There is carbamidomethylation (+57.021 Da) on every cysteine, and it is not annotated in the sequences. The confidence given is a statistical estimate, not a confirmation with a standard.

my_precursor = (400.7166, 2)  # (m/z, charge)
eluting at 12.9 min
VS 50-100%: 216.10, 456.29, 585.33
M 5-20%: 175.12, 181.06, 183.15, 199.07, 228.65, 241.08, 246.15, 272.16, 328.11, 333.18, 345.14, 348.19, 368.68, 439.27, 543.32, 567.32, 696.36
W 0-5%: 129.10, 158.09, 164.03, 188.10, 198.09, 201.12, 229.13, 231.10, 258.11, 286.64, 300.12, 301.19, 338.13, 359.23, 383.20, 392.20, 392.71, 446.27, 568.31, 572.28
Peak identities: 158.09 = y1-NH3, 175.12 = y1, 188.10 = a2, 198.09 = b2-H2O, 199.07 = b2-NH3, 216.10 = b2, 228.65 = y4 2+, 229.13 = y2-NH3, 246.15 = y2, 258.11 = internal QE, 328.11 = b3-NH3, 345.14 = b3, 348.19 = y6-H2O 2+, 359.23 = y3, 392.20 = prec-NH3 2+, 392.71 = prec-NH3 2+ iso1, 439.27 = y4-NH3, 456.29 = y4, 567.32 = y5-H2O, 585.33 = y5, 696.36 = y6-NH3
Suggested sequence: SQEPLAR (very high)
Modifications: none
Mass error: -0.2 ppm
Backbone bonds with an ion: 5 of 6
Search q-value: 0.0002
Species: Homo sapiens
Residues the ladder does not order: S1-Q2

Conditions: The protein sample was treated with trypsin for digestion. The fragmentation method was HCD, and the measurements were made on Orbitrap Exploris 480.